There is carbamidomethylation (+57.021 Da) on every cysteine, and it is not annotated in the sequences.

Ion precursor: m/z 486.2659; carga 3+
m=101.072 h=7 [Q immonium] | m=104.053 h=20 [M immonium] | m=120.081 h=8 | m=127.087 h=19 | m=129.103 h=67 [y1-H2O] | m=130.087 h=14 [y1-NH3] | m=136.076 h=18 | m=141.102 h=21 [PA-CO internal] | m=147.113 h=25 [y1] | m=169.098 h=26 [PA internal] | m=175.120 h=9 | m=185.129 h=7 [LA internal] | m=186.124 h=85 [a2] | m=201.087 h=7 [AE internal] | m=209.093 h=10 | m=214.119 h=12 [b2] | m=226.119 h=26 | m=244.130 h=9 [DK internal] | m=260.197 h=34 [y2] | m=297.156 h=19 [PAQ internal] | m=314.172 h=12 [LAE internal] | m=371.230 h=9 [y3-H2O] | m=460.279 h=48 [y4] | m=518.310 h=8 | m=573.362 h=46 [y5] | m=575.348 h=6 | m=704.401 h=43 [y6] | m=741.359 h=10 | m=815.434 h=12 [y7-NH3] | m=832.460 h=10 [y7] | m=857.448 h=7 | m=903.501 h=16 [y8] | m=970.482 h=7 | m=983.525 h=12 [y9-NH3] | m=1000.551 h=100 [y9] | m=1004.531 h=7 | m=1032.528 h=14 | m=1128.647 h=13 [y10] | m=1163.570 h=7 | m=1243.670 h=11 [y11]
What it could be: {"NVDKPAQMLAELK": "firm"}
PTMs: none
Calculated mass: 1455.7755 Da
Error: +0.2 ppm
Matched intensity: 81%
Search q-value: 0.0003
Protein match: Tryptophan synthase alpha chain (trpA, A0A7H8UG45)

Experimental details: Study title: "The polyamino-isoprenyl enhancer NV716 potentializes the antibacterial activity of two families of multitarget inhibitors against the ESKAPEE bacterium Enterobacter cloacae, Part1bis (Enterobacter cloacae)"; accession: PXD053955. Species: Enterobacter cloacae. Recorded for this sample: strain: ATCC 23355; material: cell lysate; extract: streptavidin enrichment of click-labelled proteins. Enzymatic digestion was performed using trypsin. Spectra were acquired on Q Exactive Plus. Processing: isotope clusters collapsed and converted to charge 1; other peaks left as measured.